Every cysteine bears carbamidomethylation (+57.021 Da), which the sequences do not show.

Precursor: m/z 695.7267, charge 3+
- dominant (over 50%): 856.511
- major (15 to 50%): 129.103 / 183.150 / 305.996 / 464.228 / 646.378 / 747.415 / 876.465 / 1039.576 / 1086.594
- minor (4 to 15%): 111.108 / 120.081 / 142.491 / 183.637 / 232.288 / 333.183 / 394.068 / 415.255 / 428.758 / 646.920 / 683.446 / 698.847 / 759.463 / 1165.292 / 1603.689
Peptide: VPLLLFTADCVPISIIDAK
Probability correct: 90%
PTMs: only the fixed ones | Elemental formula: C97H161N21O27S | Calculated monoisotopic mass: 2084.1592 Da | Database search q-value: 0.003 | Protein: Purine nucleoside phosphorylase (CD630_26390, Q182X4) | Precursor neutral mass: 2084.158 Da | Residues whose order the peaks leave open: V1-F6, T7-V11, S14-I16, D17-K19
Annotated peaks: y3 (333.18) | y6 (646.38) | y7 (759.46) | y8 (856.51) | y8²⁺ (428.76) | b6 (683.45) | y1-H2O (129.10) | imm F (120.08)

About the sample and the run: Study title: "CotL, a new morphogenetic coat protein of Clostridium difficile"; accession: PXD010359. Sample species: Clostridioides difficile 630. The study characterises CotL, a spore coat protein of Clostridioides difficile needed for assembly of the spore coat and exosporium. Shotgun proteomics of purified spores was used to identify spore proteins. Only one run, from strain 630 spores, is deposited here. Conditions of this sample: strain: 630; material: spores; extract: total spore proteins, urea 8 M. The sample was digested using trypsin. Fragmentation was carried out by HCD, with Q Exactive HF as the instrument.